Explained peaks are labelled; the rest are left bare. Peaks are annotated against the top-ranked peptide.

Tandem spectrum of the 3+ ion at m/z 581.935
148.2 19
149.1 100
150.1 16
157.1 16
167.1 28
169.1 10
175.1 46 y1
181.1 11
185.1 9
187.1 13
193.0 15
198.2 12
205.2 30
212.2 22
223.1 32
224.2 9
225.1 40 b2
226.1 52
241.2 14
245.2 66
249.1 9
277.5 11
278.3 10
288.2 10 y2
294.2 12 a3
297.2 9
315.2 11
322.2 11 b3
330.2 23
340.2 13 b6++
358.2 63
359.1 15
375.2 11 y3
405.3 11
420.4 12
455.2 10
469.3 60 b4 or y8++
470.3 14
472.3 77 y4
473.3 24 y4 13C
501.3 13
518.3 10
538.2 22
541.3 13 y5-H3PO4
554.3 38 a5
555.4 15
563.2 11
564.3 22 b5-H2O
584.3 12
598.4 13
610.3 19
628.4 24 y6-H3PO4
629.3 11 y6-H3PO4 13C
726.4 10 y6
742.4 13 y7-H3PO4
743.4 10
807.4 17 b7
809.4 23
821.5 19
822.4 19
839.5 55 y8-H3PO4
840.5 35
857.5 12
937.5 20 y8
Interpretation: SHPM(ox)IPQPNSS(ph)PSLR
Match probability: 95%
Elemental formula: C70H115N22O26PS; Bonds covered: 9 of 14; Order not shown by the fragments: S1-H2, M4-P6, P8-N9, S10-S11

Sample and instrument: Material from Arabidopsis thaliana was analysed. Conditions of this sample: material: seedlings; medium: half-strength Murashige and Skoog agar with 1% sucrose; setting: 12 h light:12 h dark, 22 °C; treatment: LNK1-HFC bait; genotype: LNK1-HFC in lnk quadruple mutant; time: ZT5. The instrument was Orbitrap Fusion Lumos. Expect fragment mass errors of up to 0.5 m/z.